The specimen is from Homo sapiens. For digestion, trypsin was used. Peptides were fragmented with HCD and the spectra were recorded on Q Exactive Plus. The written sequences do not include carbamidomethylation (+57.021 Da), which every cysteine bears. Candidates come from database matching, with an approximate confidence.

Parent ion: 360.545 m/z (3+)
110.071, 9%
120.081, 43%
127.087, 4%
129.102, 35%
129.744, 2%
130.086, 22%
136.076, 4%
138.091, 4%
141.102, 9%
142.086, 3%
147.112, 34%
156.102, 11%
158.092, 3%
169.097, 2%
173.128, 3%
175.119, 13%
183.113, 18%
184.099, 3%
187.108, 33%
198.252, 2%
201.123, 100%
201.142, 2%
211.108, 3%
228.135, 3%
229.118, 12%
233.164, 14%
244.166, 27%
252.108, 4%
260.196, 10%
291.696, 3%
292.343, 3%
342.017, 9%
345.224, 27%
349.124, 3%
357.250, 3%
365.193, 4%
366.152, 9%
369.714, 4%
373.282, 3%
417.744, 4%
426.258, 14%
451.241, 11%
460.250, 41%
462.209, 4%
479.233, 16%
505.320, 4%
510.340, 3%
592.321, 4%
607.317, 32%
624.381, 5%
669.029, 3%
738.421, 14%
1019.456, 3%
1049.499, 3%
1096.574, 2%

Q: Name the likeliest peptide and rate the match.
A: DLLNNHILK
Confidence: confident
Lower-ranked matches: none

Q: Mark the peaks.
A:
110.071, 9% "imm H"
120.081, 43% "?"
127.087, 4% "?"
129.102, 35% "y1-H2O"
129.744, 2% "?"
130.086, 22% "y1-NH3"
136.076, 4% "?"
138.091, 4% "?"
141.102, 9% "?"
142.086, 3% "?"
147.112, 34% "y1"
156.102, 11% "?"
158.092, 3% "?"
169.097, 2% "?"
173.128, 3% "?"
175.119, 13% "?"
183.113, 18% "?"
184.099, 3% "?"
187.108, 33% "?"
198.252, 2% "?"
201.123, 100% "a2"
201.142, 2% "?"
211.108, 3% "b2-H2O"
228.135, 3% "?"
229.118, 12% "b2"
233.164, 14% "?"
244.166, 27% "?"
252.108, 4% "?"
260.196, 10% "y2"
291.696, 3% "?"
292.343, 3% "?"
342.017, 9% "?"
345.224, 27% "?"
349.124, 3% "?"
357.250, 3% "?"
365.193, 4% "int NHI"
366.152, 9% "int NNH"
369.714, 4% "y6(2+)"
373.282, 3% "y3"
417.744, 4% "y7-NH3(2+)"
426.258, 14% "y7(2+)"
451.241, 11% "?"
460.250, 41% "?"
462.209, 4% "?"
479.233, 16% "int LNNH"
505.320, 4% "?"
510.340, 3% "y4"
592.321, 4% "?"
607.317, 32% "?"
624.381, 5% "y5"
669.029, 3% "?"
738.421, 14% "y6"
1019.456, 3% "?"
1049.499, 3% "?"
1096.574, 2% "?"

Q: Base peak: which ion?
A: That's a2 at m/z 201.123, in other words the first 2 residues (DL), charge 1+, minus CO.

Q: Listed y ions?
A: y1, y2, y3, y4, y5, y6 and y7.

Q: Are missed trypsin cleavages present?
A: No.